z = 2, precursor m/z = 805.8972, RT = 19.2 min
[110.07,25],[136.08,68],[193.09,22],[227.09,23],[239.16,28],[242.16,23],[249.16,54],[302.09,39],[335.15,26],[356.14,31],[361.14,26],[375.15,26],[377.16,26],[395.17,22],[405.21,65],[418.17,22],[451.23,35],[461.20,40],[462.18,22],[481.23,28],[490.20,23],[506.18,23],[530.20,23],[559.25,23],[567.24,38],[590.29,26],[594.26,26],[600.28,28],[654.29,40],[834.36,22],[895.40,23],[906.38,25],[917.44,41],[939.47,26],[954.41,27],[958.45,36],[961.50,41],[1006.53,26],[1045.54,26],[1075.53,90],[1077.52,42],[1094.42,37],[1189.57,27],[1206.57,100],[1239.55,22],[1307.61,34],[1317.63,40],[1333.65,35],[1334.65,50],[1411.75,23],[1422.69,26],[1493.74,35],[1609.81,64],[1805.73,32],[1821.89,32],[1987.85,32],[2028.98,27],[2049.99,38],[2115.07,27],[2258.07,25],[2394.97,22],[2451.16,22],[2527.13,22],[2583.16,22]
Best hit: YLQMNSLRAEDTAV [very strong]
Mods: none | Elemental formula: C68H111N19O24S | Calculated mass: 1609.7770 Da | Neutral mass: 1609.780 Da | Order not shown by the fragments: Y1-L2, S6-R8, D11-T12
Annotation: 136.08: imm(Y) | 249.16: a2 | 405.21: b3 | 961.50: y9 | 1006.53: b8 | 1075.53: y10 | 1077.52: b9 | 1189.57: b10-NH3 | 1206.57: b10 | 1317.63: y12-NH3 | 1334.65: y12 | 1422.69: b12 | 1493.74: b13

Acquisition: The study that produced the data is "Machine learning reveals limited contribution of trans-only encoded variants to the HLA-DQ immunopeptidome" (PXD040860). The specimen is from Homo sapiens. Recorded for this sample: run type: fraction series; strain: IHW09093; material: HLA-homozygous B lymphoblastoid cells; medium: RPMI with 15% fetal bovine serum and sodium pyruvate; extract: HLA-DQ-bound peptides (SPVL3 antibody affinity eluate); fraction: RP-HPLC fraction 22. The peptides were analyzed without enzymatic digestion. The spectra were recorded on TripleTOF 5600.